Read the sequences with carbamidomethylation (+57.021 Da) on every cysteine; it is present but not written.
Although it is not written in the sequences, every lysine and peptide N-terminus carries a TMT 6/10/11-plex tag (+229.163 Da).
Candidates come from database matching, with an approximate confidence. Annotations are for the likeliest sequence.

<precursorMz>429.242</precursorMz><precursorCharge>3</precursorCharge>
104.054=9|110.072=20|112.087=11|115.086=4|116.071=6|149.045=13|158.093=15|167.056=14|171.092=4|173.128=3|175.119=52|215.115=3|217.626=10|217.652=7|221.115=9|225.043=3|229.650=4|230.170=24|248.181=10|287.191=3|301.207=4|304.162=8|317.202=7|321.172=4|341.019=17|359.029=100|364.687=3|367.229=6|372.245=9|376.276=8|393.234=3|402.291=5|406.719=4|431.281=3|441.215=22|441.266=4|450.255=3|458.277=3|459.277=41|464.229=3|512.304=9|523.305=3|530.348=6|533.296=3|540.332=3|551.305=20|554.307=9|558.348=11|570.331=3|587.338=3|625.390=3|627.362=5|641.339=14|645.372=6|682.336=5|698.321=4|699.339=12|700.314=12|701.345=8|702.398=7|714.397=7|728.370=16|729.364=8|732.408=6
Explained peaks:
y1	175.119
y2	304.162
y3	441.215
y3++	221.115
y4	554.307
y5	641.339
y5++	321.172
y6	728.370
y6++	364.687
b1	301.207
b2	372.245
b3	459.277
b4	558.348
b5	645.372
b6	732.408
y1-NH3	158.093
b3-H2O	441.266
b4-H2O	540.332
b5-H2O	627.362
b6-H2O	714.397
a3	431.281
a4	530.348
immonium H	110.072
immonium R-NH3	112.087
intact tag	230.170
Putative peptide: AASVSSLHER, 0.99
Modified residues: only the fixed ones; Chemical formula: C51[13C]4H93N16[15N]O18; Bond coverage: 9 of 9; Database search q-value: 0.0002; Organism: Rattus norvegicus; Observed mass: 1284.704 Da; Order not shown by the fragments: none

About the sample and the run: This sample is of Rattus norvegicus origin. Recorded for this sample: material: adenohypophysis; multiplexed conditions: negative control and GnRH (gonadorelin) treated. The peptides result from digestion with trypsin. Instrument: Q Exactive HF (fragmentation by HCD).